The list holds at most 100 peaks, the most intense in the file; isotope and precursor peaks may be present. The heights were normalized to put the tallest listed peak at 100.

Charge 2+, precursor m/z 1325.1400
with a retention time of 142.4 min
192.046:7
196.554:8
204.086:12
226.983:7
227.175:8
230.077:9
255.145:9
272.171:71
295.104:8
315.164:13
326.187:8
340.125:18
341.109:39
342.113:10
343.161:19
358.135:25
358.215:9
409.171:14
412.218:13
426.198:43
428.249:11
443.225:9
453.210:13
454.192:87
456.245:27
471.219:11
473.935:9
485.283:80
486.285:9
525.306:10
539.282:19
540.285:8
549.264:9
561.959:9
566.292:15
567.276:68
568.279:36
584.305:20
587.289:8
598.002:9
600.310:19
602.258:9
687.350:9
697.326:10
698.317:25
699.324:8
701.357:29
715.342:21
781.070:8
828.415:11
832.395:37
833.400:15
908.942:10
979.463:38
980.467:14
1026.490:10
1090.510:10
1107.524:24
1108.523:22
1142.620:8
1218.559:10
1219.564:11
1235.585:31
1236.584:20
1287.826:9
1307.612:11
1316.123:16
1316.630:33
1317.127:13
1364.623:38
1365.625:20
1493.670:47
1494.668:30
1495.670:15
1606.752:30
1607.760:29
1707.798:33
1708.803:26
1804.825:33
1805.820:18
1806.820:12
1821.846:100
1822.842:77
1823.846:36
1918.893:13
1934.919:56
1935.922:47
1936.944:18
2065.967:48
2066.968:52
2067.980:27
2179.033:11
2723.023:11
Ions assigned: 272.171 -> y2, 485.283 -> y4, 600.310 -> y5, 701.357 -> y6, 832.395 -> y7, 979.463 -> y8, 1107.524 -> y9, 1235.585 -> y10, 1364.623 -> y11, 1493.670 -> y12, 1606.752 -> y13, 1707.798 -> y14, 1821.846 -> y15, 1934.919 -> y16, 2065.967 -> y17, 2179.033 -> y18, 358.135 -> b4, 471.219 -> b5, 584.305 -> b6, 715.342 -> b7, 255.145 -> y2-NH3, 1090.510 -> y9-NH3, 1218.559 -> y10-NH3, 1804.825 -> y15-NH3, 340.125 -> b4-H2O, 341.109 -> b4-NH3, 453.210 -> b5-H2O, 454.192 -> b5-NH3, 566.292 -> b6-H2O, 567.276 -> b6-NH3, 697.326 -> b7-H2O, 698.317 -> b7-NH3, 1026.490 -> b10-NH3, 443.225 -> a5, 687.350 -> a7, 1316.123 -> parent-H2O(2+), 1316.630 -> parent-NH3(2+), 227.175 -> int(LL), 230.077 -> int(DN), 343.161 -> int(GGDL), 358.215 -> int(LLM), 426.198 -> int(DNVP), 342.113 -> b4-NH3+i, 486.285 -> y4+i, 568.279 -> b6-NH3+i, 699.324 -> b7-NH3+i, 833.400 -> y7+i, 980.467 -> y8+i, 1108.523 -> y9+i, 1219.564 -> y10-NH3+i, 1236.584 -> y10+i, 1317.127 -> parent-NH3(2+)+i, 1365.625 -> y11+i, 1494.668 -> y12+i, 1495.670 -> y12+2i, 1607.760 -> y13+i, 1708.803 -> y14+i, 1805.820 -> y15-NH3+i, 1806.820 -> y15-NH3+2i, 1822.842 -> y15+i, 1823.846 -> y15+2i, 1935.922 -> y16+i, 2066.968 -> y17+i, 2067.980 -> y17+2i
Candidate: QGGDLLMINTLEEQQFMTDNVPR (prob. 99%)
Modifications: none
Bond coverage: 17 of 22
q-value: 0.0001
From protein: C-type lectin domain family 4 member M-like (LOC115566268, A0A671U6R0)
Position in protein: 204-226
Species: Sparus aurata

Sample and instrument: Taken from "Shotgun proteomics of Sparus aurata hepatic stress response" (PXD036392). Taxonomy: Sparus aurata. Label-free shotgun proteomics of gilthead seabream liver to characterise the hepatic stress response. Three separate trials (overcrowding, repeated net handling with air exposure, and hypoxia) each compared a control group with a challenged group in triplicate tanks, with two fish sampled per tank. Sample conditions: material: liver; trial: net handling; time: 45 days. The proteins were cleaved with trypsin. These spectra were measured on Q Exactive.